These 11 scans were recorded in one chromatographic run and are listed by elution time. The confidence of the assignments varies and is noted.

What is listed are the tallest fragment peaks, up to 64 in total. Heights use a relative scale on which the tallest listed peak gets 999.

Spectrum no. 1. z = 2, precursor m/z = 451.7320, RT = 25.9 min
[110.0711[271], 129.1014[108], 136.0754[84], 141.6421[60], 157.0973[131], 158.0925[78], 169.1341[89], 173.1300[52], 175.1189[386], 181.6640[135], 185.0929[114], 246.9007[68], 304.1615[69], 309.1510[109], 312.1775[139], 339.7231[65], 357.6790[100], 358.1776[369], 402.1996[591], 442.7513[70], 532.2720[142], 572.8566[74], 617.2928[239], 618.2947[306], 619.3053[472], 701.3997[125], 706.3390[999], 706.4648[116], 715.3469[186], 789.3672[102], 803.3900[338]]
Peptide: VPSSEVER
How sure: confident
Alternatives: none
Modified residues: none; Elemental formula: C37H63N11O15; Calculated mass: 901.4505 Da; Mass error: -1.2 ppm; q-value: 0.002; Neutral mass: 901.449 Da
Identified fragments: int(PS-CO) (157.10) | y1-NH3+ (158.09) | a2+ (169.13) | y1+ (175.12) | int(PS) (185.09) | y2+ (304.16) | y7++ (402.20) | y4+ (532.27) | y5+ (619.31) | y6+ (706.34) | y7+ (803.39)

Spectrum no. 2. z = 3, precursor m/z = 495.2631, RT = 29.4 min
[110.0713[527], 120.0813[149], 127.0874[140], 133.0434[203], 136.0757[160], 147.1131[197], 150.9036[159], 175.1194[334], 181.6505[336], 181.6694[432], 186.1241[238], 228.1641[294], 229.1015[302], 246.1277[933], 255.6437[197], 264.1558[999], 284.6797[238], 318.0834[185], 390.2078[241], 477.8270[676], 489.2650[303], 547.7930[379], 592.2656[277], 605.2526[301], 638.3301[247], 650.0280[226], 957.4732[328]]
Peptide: no peptide assigned
Neutral mass: 1482.767 Da

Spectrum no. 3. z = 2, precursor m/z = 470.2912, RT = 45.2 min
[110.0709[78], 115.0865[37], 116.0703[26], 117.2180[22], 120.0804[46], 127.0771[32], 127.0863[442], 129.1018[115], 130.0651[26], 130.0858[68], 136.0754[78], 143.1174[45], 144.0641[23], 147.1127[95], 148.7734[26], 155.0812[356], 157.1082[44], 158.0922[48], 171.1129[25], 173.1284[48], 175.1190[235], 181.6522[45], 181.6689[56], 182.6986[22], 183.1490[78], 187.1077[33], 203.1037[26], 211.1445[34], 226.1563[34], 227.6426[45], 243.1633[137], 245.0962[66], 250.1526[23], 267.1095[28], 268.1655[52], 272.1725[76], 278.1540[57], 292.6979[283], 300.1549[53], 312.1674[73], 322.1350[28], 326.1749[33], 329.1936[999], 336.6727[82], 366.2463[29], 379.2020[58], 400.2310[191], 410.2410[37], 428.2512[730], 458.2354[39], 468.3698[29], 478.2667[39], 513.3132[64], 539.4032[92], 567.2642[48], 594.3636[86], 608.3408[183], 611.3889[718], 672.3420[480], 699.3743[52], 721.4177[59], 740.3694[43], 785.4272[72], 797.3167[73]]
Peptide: unassigned
Neutral mass: 938.568 Da

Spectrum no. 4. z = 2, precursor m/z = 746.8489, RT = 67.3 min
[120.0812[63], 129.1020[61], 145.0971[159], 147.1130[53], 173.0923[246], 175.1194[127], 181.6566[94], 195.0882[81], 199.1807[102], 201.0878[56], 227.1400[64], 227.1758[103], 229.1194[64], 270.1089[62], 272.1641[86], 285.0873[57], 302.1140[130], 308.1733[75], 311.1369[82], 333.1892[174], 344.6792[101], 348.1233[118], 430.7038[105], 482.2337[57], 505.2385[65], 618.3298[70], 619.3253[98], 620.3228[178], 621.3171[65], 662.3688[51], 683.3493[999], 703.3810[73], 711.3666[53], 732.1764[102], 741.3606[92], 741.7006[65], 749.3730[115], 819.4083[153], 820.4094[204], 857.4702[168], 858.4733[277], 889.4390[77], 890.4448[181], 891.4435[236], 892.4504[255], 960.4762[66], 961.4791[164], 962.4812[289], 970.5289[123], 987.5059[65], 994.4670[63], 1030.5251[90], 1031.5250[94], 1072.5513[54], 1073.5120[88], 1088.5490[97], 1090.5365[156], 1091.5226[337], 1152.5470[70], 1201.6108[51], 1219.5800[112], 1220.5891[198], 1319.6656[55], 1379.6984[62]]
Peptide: unknown
Neutral mass: 1491.683 Da

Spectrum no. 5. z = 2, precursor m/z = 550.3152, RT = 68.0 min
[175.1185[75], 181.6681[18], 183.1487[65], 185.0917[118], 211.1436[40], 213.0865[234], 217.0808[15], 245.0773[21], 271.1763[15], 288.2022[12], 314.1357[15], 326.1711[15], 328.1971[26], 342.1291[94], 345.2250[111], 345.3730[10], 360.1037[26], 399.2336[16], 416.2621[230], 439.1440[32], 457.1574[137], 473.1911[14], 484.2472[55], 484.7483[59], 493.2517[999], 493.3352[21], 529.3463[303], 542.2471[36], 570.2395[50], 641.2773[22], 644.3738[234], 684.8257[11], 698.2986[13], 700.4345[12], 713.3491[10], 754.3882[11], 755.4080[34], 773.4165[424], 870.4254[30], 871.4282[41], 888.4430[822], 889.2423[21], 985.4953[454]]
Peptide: SPRTIEALGR
How sure: leaning
Alternatives: none
Neutral mass: 1098.616 Da
Identified fragments: y1+ (175.12) | b2+ (185.09) | y3-NH3+ (328.20) | y3+ (345.23) | y4-NH3+ (399.23) | y4+ (416.26) | b7+ (755.41)
Probably co-isolated: IPDEDLAGLR (2+), giving b2+ (211.14) | y2+ (288.20) | b3+ (326.17) | y5+ (529.35) | b5+ (570.24) | y6+ (644.37) | y7+ (773.42) | y8+ (888.44) | y9+ (985.50)

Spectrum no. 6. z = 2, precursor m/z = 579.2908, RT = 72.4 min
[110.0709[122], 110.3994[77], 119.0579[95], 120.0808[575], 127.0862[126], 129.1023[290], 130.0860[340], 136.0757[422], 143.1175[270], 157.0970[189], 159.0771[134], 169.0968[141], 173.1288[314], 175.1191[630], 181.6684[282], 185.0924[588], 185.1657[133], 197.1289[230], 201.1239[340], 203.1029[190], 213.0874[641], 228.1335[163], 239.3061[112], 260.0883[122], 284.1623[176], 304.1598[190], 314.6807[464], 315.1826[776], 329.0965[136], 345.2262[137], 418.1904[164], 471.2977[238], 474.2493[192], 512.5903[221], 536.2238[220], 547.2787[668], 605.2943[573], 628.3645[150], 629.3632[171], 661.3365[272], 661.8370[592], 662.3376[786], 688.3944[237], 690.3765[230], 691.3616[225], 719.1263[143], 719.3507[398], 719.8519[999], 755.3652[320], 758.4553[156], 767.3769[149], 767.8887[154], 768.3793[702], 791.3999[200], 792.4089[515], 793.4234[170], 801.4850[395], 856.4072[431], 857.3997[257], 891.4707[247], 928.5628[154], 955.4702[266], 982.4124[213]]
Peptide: unassigned
Neutral mass: 1156.567 Da

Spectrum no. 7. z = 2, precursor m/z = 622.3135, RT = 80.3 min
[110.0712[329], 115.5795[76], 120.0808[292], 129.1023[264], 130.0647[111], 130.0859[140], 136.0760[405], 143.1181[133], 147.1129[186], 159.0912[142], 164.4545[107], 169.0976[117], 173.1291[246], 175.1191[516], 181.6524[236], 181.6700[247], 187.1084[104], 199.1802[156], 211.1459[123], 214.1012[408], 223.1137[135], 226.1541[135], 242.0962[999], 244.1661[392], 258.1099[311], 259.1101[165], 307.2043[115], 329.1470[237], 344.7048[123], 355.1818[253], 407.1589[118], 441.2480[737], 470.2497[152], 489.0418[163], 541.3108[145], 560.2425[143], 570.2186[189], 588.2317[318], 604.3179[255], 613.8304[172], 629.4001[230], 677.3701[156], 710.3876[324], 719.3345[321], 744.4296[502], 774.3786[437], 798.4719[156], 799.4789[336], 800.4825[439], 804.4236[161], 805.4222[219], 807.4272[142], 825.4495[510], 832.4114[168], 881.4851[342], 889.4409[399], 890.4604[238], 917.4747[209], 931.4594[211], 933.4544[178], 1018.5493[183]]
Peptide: unassigned
Neutral mass: 1242.612 Da

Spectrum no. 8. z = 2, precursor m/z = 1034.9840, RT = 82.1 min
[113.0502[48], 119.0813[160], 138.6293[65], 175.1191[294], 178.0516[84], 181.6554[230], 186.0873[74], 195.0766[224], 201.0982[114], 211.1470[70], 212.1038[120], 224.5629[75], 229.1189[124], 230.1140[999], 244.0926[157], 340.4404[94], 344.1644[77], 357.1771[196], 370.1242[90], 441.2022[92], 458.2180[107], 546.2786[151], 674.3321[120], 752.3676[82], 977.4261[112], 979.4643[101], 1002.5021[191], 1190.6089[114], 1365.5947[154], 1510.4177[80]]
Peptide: no peptide assigned
Neutral mass: 2067.953 Da

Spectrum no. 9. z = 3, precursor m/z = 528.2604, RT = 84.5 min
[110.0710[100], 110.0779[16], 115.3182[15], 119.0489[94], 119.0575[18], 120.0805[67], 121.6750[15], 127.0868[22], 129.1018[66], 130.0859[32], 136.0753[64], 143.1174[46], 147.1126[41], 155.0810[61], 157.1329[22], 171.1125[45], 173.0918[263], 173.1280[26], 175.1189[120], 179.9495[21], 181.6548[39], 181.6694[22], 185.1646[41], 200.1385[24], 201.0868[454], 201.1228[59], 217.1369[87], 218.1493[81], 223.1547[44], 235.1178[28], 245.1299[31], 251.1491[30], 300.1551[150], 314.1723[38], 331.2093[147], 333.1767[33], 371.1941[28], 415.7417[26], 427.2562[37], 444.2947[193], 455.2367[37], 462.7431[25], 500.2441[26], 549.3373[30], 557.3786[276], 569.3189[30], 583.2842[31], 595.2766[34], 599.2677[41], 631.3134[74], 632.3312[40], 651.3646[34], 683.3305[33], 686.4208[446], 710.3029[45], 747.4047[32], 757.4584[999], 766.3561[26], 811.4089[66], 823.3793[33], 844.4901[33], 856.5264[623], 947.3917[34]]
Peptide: APHLGFHIDFDDAK
How sure: fairly confident
Alternatives: none
Modified residues: none; Elemental formula: C73H103N19O21; Calculated mass: 1581.7576 Da; Mass error: +1.1 ppm; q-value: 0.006; Neutral mass: 1581.759 Da
Identified fragments: immonium H (110.07) | immonium F (120.08) | y1-H2O+ (129.10) | y1-NH3+ (130.09) | y1+ (147.11) | y2-H2O+ (200.14) | y2-NH3+ (201.12) | y2+ (218.15) | y3+ (333.18) | y5+ (595.28) | y6+ (710.30) | y7+ (823.38)
Probably co-isolated: AEVAELLGVR (2+), giving y1+ (175.12) | b2+ (201.09) | b3+ (300.16) | y3+ (331.21) | b4+ (371.19) | y4+ (444.29) | y5+ (557.38) | y6+ (686.42) | y7+ (757.46) | y8+ (856.53)

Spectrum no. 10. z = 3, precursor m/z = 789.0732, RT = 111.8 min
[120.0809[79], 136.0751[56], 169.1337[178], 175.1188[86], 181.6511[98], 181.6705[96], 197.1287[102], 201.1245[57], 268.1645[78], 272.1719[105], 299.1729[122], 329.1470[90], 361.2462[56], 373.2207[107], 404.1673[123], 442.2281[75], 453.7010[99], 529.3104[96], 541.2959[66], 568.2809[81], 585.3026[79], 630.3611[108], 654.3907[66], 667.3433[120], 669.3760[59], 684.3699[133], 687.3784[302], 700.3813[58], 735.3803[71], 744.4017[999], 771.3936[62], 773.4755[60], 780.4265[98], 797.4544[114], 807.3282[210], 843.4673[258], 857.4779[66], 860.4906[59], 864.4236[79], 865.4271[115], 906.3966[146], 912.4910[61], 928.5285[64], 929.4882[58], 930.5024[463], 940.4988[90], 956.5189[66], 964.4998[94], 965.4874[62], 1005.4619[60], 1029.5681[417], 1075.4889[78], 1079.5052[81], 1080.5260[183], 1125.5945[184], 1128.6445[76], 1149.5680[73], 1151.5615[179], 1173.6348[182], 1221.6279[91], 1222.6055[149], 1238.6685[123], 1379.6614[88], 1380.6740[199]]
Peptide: no peptide assigned
Neutral mass: 2364.198 Da
Some peaks fit a peptide that may have been co-isolated: NALNTAVIGGVDLVVSVGGTGVTPR (3+), giving y1+ (175.12) | y2+ (272.17) | b3+ (299.17) | y3+ (373.22) | y5+ (529.31) | b6+ (585.30) | y6+ (630.36) | b7+ (684.37) | y7+ (687.38) | y8+ (744.40) | b8+ (797.45) | y9+ (843.47) | y10+ (930.50) | y11+ (1029.57) | b12+ (1125.59) | y12+ (1128.64) | b13+ (1238.67)

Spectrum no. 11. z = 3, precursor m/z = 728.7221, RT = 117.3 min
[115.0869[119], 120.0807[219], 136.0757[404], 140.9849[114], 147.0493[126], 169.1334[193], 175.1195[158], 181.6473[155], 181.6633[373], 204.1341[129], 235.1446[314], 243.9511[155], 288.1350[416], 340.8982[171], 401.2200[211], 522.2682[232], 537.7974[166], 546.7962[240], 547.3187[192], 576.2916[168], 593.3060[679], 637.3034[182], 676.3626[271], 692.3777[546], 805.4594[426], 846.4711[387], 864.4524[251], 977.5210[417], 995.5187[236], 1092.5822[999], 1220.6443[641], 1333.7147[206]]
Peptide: unidentified
Neutral mass: 2183.144 Da

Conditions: Sample species: Mycobacterium tuberculosis H37Rv. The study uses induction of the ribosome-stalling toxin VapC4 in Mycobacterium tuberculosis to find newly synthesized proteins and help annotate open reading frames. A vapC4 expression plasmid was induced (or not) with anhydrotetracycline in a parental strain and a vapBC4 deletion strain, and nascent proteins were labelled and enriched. Digest: trypsin. Analysis was carried out on Orbitrap Eclipse.